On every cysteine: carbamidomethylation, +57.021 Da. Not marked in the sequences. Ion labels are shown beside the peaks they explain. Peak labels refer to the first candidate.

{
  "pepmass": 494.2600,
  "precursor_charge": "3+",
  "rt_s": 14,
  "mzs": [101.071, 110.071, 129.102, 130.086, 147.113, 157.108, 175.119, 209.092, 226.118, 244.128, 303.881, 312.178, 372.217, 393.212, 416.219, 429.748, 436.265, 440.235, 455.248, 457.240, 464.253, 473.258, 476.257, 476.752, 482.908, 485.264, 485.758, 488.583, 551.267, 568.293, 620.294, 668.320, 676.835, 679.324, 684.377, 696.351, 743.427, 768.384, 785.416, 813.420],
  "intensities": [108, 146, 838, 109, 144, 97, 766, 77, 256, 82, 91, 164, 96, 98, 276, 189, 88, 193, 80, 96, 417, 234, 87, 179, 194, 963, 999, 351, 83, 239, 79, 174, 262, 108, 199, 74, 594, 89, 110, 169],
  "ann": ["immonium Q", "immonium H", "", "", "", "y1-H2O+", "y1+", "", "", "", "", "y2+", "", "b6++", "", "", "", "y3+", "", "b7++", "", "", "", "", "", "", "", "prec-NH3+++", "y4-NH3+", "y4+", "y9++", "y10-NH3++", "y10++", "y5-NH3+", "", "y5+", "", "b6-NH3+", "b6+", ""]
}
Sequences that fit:
1. KLREEEQQQHR, 0.99
PTMs: none
Theoretical neutral mass: 1479.7542 Da
Precursor error: +2.7 ppm
Bond coverage: 7 of 10
Order not fixed by the main ion series: R3-E6

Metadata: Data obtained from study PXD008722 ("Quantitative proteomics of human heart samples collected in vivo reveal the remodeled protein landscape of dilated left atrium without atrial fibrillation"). The sample material stems from Homo sapiens. Peptides were produced with trypsin as the protease. The instrument was Q Exactive, and the fragmentation method was HCD.